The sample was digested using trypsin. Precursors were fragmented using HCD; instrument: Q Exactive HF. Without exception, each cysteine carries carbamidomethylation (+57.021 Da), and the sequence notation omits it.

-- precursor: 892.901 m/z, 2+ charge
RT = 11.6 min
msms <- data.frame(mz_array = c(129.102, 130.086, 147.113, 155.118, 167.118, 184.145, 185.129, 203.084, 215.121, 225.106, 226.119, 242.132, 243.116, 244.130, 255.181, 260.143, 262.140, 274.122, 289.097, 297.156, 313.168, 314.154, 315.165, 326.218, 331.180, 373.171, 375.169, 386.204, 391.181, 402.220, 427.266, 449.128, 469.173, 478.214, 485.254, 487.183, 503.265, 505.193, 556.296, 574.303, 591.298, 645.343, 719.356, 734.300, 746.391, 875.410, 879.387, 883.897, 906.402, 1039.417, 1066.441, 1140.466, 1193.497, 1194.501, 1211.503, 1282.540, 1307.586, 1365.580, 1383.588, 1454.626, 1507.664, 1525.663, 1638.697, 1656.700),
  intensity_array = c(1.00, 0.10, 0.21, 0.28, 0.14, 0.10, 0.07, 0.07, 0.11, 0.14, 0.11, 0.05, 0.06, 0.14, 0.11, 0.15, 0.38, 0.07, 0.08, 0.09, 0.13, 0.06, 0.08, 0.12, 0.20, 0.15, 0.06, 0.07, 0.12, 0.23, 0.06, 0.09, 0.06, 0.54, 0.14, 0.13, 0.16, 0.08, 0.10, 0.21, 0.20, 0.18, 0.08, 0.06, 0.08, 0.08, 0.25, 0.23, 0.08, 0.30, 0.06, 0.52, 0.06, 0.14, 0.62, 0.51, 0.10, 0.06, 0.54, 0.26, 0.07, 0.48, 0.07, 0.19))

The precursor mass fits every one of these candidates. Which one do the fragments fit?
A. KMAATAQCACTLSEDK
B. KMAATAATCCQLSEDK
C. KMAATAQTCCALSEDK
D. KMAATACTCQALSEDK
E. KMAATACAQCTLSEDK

B
The matched b and y ions number 19 for A, 26 for B, 19 for C, 19 for D and 19 for E.

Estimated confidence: high, 99%
Annotated peaks: y1-18 (129.102), y10 (1211.503), y4 (478.214), y12 (1383.588), y9 (1140.466), y11 (1282.540), y14 (1525.663), y2 (262.140), y8 (1039.417), y13 (1454.626), y7 (879.387), b4 (402.220), p-18^2 (883.897), y1 (147.113), b6 (574.303), y5 (591.298), b3 (331.180), y15 (1656.700), b7 (645.343), b5 (503.265), y3-18 (373.171), b2 (260.143), b5-18 (485.254), b11 (1194.501), y2-18 (244.130), b3-18 (313.168), y3 (391.181), b12 (1307.586), y1-17 (130.086), b6-18 (556.296), internal-CCQ (449.128), internal-AATA (315.165), y6 (719.356), b8 (746.391), internal-CQ (289.097), internal-MA (203.084), y14-18 (1507.664), b15 (1638.697), internal-MAA (274.122), b3-17 (314.154), b10 (1066.441), internal-MAAT (375.169), y10-18 (1193.497), b2-17 (243.116), y12-18 (1365.580), b2-18 (242.132)